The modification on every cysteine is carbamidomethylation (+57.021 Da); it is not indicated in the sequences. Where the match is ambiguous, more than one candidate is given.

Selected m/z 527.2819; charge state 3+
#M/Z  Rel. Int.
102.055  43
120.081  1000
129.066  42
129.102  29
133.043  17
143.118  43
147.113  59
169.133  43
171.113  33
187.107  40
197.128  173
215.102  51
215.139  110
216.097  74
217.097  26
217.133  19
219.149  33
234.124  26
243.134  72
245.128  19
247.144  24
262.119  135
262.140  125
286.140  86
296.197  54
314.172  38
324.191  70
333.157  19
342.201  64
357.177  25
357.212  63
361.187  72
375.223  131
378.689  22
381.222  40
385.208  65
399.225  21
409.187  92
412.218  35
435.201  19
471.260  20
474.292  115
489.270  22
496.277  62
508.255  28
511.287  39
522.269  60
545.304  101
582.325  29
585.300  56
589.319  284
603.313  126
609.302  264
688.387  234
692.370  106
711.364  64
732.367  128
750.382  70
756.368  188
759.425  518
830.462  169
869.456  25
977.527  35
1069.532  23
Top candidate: EIVFNFAAVDVLDK
Confidence in the match: firm
Close rivals: none found
PTMs: none | Chemical formula: C74H114N16O22 | Theoretical neutral mass: 1578.8294 Da | Precursor mass error: -3.5 ppm | Share of listed intensity explained: 74% | Backbone bonds with an ion: 12 of 13 | Protein: Ribulose bisphosphate carboxylase large chain (rbcL, Q3C1J4) | Measured neutral mass: 1578.824 Da | Stretches of unproven order: E1-I2
Assigned peaks: 147.113 = y1+, 262.140 = y2+, 375.223 = y3+, 474.292 = y4+, 589.319 = y5+, 688.387 = y6+, 759.425 = y7+, 830.462 = y8+, 977.527 = y9+, 243.134 = b2+, 342.201 = b3+, 489.270 = b4+, 603.313 = b5+, 750.382 = b6+, 129.102 = y1-H2O+, 357.212 = y3-H2O+, 324.191 = b3-H2O+, 471.260 = b4-H2O+, 585.300 = b5-H2O+, 732.367 = b6-H2O+, 102.055 = a1+, 215.139 = a2+, 143.118 = internal AV-CO, 171.113 = internal AV, 187.107 = internal VD-CO, 215.102 = internal VD, 219.149 = internal VF-CO, 234.124 = internal FN-CO, 247.144 = internal VF, 262.119 = internal FN, 286.140 = internal AVD, 314.172 = internal VDV, 333.157 = internal NFA, 357.177 = internal AAVD, 361.187 = internal VFN, 385.208 = internal AVDV, 409.187 = internal FNF, 508.255 = internal VFNF, 120.081 = F immonium

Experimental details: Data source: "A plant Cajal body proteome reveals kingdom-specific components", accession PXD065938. Species of origin: Nicotiana benthamiana. Sample details: material: leaf nuclear fractions and isolated Cajal bodies; extract: fluorescence-activated sorted nuclei and particles, crosslink reversed; method: label-free, Orbitrap Exploris 480, top20 HCD; pooled peak list. Cleavage enzyme: trypsin. These are deconvoluted peaks, so an ion of higher charge, the precursor included, can appear at its 1+ m/z.